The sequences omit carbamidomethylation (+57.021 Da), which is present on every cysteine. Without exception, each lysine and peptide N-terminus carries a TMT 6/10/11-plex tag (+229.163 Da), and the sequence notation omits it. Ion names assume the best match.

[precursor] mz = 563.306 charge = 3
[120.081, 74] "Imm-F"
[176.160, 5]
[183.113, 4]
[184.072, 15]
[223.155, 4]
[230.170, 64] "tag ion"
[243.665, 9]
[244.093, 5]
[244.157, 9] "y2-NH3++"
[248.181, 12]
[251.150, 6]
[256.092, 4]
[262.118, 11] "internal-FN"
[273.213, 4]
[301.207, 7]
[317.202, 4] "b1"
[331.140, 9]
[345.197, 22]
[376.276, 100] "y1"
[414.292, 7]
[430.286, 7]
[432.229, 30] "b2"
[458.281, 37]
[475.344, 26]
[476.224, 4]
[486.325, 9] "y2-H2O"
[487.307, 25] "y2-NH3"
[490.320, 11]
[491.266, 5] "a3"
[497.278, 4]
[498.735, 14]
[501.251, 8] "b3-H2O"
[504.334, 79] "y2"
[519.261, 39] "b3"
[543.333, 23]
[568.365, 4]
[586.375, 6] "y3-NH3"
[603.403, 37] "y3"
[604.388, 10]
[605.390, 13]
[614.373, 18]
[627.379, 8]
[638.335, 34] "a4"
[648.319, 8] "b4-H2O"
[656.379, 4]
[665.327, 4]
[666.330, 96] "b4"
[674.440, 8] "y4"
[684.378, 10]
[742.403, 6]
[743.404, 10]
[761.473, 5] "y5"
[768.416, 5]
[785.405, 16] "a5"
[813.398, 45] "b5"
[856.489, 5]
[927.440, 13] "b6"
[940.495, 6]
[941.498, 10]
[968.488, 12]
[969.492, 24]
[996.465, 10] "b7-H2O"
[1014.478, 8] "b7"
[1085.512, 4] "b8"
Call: SDSFFNSAVQK
Match probability: 99%
Calculated mass: 1686.8983 Da; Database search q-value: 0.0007; Protein: Dolichyl-diphosphooligosaccharide--protein glycosyltransferase 48 kDa subunit (DDOST, P39656); Protein positions: 265-275; Termini: one end was not made by the enzyme; Order not fixed by the main ion series: none

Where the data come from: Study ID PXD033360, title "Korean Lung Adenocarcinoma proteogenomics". Sample origin: Homo sapiens. The proteins underwent trypsin digestion. Data were collected with HCD fragmentation on Q Exactive.